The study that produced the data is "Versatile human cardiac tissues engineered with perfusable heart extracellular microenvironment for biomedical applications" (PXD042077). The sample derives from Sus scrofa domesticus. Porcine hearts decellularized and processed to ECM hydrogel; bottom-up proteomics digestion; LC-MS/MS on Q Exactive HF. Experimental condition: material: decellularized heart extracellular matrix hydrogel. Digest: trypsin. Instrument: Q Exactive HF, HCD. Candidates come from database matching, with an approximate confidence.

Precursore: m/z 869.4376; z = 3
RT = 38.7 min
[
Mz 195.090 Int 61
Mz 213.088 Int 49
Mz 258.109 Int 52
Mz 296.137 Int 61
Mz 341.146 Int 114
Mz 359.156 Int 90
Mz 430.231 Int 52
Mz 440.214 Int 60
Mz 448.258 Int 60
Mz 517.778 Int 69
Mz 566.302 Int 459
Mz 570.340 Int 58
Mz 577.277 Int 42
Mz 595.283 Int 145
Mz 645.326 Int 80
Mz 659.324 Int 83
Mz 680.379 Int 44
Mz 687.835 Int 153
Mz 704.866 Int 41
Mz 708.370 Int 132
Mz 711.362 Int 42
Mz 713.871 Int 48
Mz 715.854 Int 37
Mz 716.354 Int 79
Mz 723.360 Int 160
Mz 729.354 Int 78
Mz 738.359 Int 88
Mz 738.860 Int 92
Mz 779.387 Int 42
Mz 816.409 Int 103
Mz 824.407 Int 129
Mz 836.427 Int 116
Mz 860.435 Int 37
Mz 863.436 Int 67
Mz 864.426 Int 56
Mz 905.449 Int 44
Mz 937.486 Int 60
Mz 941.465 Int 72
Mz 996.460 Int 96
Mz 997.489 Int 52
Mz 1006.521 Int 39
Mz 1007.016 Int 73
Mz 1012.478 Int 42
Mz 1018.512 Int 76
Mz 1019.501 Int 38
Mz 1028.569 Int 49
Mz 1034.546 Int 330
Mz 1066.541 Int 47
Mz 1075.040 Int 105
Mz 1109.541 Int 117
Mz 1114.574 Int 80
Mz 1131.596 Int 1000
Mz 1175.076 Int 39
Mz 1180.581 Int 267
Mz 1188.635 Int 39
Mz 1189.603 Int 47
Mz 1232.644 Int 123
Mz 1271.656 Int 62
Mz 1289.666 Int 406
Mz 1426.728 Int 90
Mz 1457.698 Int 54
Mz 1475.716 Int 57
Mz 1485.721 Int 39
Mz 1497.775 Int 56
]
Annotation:
y9 1131.596
y9++ 566.302
y11 1289.666
y8 1034.546
b11 1180.581
y5 723.360
b13++ 687.835
b6 595.283
b7 708.370
y6 824.407
y10 1232.644
b10 1109.541
b8 836.427
b4-H2O 341.146
y18++ 1075.040
b9 996.460
b14++ M+1 738.860
y12 1426.728
b4 359.156
b14++ 738.359
b12++ 659.324
y9-NH3 1114.574
b14-H2O++ 729.354
b19-H2O++ 1007.016
y16-NH3++ 941.465
y8++ 517.778
precursor-H2O+++ 863.436
y11-H2O 1271.656
HG internal 195.090
HGT internal 296.137
y7 937.486
b5-H2O 440.214
b14 1475.716
y13 1497.775
b14-H2O 1457.698
b3 258.109
y12++ 713.871
y18-NH3++ 1066.541
a7 680.379
b6-H2O 577.277
y12-H2O++ 704.866
y17++ 1006.521
Best match: AGETVHLQC[Carbamidomethyl]LAHGTPPLTFQWSR
Conf.: 99%
Other candidates: -
Modified residues: carbamidomethylation on C9
Molecular formula: C116H176N34O33S
Intensity explained: 83%
Bond coverage: 16 of 22
Measured neutral mass: 2605.291 Da